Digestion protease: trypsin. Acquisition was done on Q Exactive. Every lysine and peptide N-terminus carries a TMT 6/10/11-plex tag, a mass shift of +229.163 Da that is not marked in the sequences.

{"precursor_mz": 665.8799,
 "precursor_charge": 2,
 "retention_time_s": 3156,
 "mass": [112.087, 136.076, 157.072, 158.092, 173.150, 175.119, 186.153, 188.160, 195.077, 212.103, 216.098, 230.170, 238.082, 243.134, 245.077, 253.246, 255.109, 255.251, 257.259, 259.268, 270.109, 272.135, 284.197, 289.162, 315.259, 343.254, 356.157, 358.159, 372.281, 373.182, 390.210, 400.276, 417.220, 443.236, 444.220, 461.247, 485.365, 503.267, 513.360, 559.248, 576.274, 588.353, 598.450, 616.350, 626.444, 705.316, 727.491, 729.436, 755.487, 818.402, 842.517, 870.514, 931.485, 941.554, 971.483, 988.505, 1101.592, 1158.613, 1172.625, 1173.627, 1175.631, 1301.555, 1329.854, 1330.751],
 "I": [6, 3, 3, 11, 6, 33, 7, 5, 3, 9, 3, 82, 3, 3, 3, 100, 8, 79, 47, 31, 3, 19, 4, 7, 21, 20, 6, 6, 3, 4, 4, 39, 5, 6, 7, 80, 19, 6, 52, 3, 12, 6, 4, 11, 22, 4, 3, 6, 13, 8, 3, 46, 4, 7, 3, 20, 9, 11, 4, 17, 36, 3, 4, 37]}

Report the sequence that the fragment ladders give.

The neutral mass calculated from the precursor m/z 665.8799 and charge 2+ is 1329.745 Da.

y ions in order from the C-terminus, measured from water plus a proton (19.018):
y1 175.119: +156.101 = R
y2 289.162: +114.043 = N
y3 390.210: +101.048 = T
y4 461.247: +71.037 = A
y5 576.274: +115.027 = D
y6 705.316: +129.042 = E
y7 818.402: +113.086 = L/I
y8 931.485: +113.083 = L/I
y9 988.505: +57.020 = G
End of the y ladder to MH+: 342.25 = L/I with the terminal +229.16

The b ions, taken from the N-terminus, build up from a proton (1.007):
b1 343.254: +342.247 = L/I with the terminal +229.16
b2 400.276: +57.022 = G
b3 513.360: +113.084 = L/I
b4 626.444: +113.084 = L/I
b5 755.487: +129.043 = E
b6 870.514: +115.027 = D
b7 941.554: +71.040 = A
Spacing between the final b ion and MH+ minus water: 371.19 = unidentified residues

Calculated mass 1329.746 Da; matched peptide LGIIEDATNR. The steps do not tell L from I, so the letters chosen there are not shown by the ladders.

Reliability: 0.99
Peak annotations:
  230.170 whole tag
  461.247 y_4
  513.360 b_3
  870.514 b_6
  400.276 b_2
  1330.751 prec
  175.119 y_1
  626.444 b_4
  315.259 a_1
  988.505 y_9
  343.254 b_1
  485.365 a_3
  272.135 y_2-NH3
  755.487 b_5
  576.274 y_5
  158.092 y_1-NH3
  818.402 y_7
  941.554 b_7
  289.162 y_2
  444.220 y_4-NH3
  358.159 int. IED
  112.087 Imm-R-NH3
  443.236 y_4-H2O
  705.316 y_6
  931.485 y_8
  390.210 y_3
  373.182 y_3-NH3
  598.450 a_4
  284.197 int. GII
  559.248 y_5-NH3
  727.491 a_5
  971.483 y_9-NH3
  372.281 a_2
  243.134 int. IE
  216.098 int. TN
  842.517 a_6
  245.077 int. ED